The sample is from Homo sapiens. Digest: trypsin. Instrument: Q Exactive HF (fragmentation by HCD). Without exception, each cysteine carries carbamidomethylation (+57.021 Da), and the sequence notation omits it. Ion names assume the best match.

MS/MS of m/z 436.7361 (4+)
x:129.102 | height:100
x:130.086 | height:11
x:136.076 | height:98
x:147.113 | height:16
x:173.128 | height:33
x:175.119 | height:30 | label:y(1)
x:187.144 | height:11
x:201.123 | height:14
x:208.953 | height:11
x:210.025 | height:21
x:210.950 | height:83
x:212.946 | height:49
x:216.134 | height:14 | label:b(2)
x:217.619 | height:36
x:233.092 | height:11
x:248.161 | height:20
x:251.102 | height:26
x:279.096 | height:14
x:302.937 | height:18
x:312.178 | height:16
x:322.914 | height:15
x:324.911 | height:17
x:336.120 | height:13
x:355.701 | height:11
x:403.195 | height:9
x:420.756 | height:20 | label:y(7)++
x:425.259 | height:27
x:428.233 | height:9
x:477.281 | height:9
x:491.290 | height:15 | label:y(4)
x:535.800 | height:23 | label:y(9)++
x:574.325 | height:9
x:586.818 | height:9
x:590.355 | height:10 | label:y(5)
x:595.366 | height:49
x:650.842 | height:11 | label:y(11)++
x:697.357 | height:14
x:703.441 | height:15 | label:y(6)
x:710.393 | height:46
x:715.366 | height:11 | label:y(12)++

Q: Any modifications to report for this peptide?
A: No modification to report.

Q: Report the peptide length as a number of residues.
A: Length: 15 residues.

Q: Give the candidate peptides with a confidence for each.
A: SKVEETTEHLVTKSR
Probability: 0.99

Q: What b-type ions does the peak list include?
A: b2.

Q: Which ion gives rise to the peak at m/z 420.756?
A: The identity of the m/z 420.756 peak is y(7)++: the last 7 residues (HLVTKSR), charge 2+.

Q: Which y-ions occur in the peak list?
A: y1, y4, y5, y6, y7, y9, y11 and y12.